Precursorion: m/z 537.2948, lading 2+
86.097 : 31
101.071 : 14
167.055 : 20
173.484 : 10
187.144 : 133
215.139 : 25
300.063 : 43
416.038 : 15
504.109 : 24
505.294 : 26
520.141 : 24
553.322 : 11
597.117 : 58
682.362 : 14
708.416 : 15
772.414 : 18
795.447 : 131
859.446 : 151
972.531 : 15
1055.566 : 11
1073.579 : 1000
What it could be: {"TLSSIRHM[+15.9949]I": "very high, 99%"}
Modifications: oxidation on M8
Elemental formula: C45H80N14O14S
Calculated monoisotopic mass: 1072.5699 Da
Precursor mass error: +4.8 ppm
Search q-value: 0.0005
Observed mass: 1072.575 Da
Order not shown by the fragments: S4-H7, M8-I9
Fragment assignments:
m/z 86.097: imm(L/I)
m/z 187.144: a2+
m/z 215.139: b2+
m/z 505.294: prec-CH4SO++
m/z 708.416: y6-CH4SO+
m/z 772.414: y6+
m/z 795.447: b7+
m/z 859.446: y7+
m/z 972.531: y8+
m/z 1073.579: prec+

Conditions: Derived from Homo sapiens. The workflow contained no protease digestion step. MS/MS acquired on Orbitrap Fusion.